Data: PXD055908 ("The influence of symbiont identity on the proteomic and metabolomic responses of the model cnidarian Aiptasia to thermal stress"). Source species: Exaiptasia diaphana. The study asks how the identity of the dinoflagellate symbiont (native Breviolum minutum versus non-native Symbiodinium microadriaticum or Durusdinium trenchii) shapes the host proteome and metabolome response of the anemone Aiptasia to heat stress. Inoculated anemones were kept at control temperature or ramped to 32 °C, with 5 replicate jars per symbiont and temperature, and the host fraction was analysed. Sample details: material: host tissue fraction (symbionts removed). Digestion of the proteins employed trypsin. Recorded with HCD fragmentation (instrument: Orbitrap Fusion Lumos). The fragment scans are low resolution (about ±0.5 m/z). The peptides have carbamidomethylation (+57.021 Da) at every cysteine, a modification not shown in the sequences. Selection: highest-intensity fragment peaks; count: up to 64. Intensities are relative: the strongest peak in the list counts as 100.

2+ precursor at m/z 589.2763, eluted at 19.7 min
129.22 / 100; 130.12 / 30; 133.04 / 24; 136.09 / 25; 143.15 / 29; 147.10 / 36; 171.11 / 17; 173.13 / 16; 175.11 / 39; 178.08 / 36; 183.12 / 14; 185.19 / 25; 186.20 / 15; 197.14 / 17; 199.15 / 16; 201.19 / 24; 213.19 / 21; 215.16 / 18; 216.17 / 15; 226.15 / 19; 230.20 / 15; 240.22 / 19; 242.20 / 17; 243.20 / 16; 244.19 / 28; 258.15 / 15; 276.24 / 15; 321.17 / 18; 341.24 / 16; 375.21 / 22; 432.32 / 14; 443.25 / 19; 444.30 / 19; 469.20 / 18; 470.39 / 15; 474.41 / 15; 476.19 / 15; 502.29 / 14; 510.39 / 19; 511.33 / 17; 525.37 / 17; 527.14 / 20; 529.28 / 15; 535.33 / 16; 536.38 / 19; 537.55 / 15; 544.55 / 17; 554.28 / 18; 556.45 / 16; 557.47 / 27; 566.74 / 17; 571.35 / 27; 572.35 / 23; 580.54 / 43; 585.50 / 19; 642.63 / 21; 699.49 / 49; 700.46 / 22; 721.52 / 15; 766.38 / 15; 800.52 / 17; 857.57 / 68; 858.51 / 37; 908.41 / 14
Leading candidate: CCGTGGPITVR
Certainty: near certain
Other possibilities: none close
Calculated monoisotopic mass: 1176.5380 Da; Precursor mass error: +0.1 ppm; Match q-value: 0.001; Protein's organism: Exaiptasia diaphana; Neutral mass: 1176.538 Da; Order taken from the database: P7-I8, T9-V10
Matched peaks:
ion	m/z
y9	857.57
y7	699.49
precursor-H2O^2	580.54
y1	175.11
y9 13C	858.51
a1	133.04
y7 13C	700.46
y3	375.21
y6	642.63
b5	536.38
y5	585.50
b2	321.17
y8	800.52